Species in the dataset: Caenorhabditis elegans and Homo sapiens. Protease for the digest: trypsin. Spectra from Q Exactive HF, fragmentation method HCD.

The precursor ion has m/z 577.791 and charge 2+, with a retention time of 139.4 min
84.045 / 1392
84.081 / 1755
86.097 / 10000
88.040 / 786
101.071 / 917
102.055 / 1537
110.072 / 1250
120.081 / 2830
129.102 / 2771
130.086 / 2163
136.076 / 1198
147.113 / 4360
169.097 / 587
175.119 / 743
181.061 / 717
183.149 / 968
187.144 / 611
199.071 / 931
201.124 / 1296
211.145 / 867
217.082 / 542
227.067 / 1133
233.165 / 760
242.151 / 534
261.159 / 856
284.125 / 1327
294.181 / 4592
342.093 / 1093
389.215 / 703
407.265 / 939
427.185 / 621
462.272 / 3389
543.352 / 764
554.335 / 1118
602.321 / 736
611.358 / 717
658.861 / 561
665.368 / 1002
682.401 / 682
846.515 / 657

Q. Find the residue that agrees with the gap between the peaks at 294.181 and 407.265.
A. The difference is 113.084, which corresponds to leucine or isoleucine (L/I), residue mass 113.084.

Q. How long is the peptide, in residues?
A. Number of residues: 9.

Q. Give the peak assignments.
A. y1 +K 147.113; y2 +F 294.181; y3 +L 407.265; y4 +F 554.335; y1-H2O 129.102; y1-NH3 130.086; y5-NH3 665.368; b2-H2O 227.067; b3-H2O 342.093; a1 102.055; a2 217.082; FL-CO internal 233.165; LQ internal 242.151; FL internal 261.159; E-H2O immonium 84.045; K-NH3 immonium 84.081; L/I immonium 86.097; D immonium 88.040; Q immonium 101.071; F immonium 120.081

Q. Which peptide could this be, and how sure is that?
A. EDDLQFLFK
ID confidence: 99%

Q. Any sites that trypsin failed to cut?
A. Zero missed sites.